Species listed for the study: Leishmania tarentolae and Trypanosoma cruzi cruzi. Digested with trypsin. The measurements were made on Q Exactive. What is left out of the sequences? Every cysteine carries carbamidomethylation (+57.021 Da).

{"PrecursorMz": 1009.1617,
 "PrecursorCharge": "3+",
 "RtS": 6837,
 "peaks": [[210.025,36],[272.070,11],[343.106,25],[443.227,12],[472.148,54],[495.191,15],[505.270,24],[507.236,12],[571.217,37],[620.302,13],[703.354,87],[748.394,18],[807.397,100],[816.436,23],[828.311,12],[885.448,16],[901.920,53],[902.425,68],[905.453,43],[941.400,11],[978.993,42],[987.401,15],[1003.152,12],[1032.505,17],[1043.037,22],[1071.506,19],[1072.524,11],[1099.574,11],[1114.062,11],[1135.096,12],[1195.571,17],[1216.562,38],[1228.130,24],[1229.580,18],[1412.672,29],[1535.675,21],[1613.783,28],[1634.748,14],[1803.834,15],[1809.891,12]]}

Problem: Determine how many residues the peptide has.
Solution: Number of residues: 29.

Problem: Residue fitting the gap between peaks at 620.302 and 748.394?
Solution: Delta = 128.092; match: lysine (K) (residue mass 128.095).

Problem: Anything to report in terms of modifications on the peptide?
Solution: Yes. Mods: cyclisation to pyroglutamate on the N-terminus.

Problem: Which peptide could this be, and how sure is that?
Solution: [Gln->pyro-Glu]-QCAEVGEALKFPVPSSLSAGEHKDATASR
Conf.: 0.99
Alternative assignments: none found

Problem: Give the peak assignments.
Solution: 807.40: y16++; 472.15: b4; 905.45: y18++; 978.99: y19++; 1216.56: b11; 571.22: b5; 1412.67: b13; 1613.78: y16; 343.11: b3; 1228.13: y24++; 505.27: y5; 1043.04: y20++; 1071.51: y10; 1229.58: y12; 748.39: y7; 885.45: y8; 620.30: y6; 1809.89: y18; 1003.15: parent-H2O+++; 828.31: b8; 443.23: y8++; 1135.10: y22++; 1099.57: y21++; 941.40: b9; 272.07: b2

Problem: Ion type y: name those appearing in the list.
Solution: y5, y6, y7, y8, y10, y12, y16, y18, y19, y20, y21, y22 and y24.

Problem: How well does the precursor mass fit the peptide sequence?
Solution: Theoretical m/z = 1009.1610, thus error = +0.7 ppm.

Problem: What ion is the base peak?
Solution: m/z 807.397 is labelled y16++, which refers to the last 16 residues (PSSLSAGEHKDATASR), charge 2+.

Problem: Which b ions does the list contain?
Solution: b2, b3, b4, b5, b8, b9, b11 and b13.